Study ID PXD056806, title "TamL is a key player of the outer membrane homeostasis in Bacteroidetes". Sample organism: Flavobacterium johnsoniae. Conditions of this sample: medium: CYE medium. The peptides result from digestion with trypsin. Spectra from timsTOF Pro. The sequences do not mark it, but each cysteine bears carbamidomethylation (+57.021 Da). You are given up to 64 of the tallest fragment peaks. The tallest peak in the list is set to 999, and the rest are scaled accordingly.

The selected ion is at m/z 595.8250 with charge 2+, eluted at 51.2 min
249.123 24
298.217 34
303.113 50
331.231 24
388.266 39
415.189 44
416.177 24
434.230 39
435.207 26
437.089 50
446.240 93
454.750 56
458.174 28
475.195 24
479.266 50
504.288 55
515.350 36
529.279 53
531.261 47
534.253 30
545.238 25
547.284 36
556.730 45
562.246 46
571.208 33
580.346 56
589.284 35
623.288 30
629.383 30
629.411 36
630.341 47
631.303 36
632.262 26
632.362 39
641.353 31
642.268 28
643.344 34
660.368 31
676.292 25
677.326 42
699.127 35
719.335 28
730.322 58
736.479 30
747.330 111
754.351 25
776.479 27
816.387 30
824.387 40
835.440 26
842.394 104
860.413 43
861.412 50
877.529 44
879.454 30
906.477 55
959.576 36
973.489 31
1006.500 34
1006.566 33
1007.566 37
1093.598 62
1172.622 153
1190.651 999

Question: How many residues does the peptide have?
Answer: It contains 11 residues.

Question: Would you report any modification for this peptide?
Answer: No modification to report.

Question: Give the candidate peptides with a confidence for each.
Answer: PSETFNAIIAK (confidence 99%)

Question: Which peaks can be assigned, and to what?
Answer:
m/z 747.330: b7
m/z 842.394: b8-H2O
m/z 1093.598: y10
m/z 562.246: b5
m/z 415.189: b4
m/z 877.529: y8
m/z 860.413: b8
m/z 1007.566: y9 13C
m/z 515.350: y5
m/z 1006.566: y9
m/z 973.489: b9
m/z 534.253: a5
m/z 719.335: a7
m/z 776.479: y7
m/z 676.292: b6
m/z 331.231: y3

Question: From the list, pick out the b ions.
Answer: b4, b5, b6, b7, b8 and b9.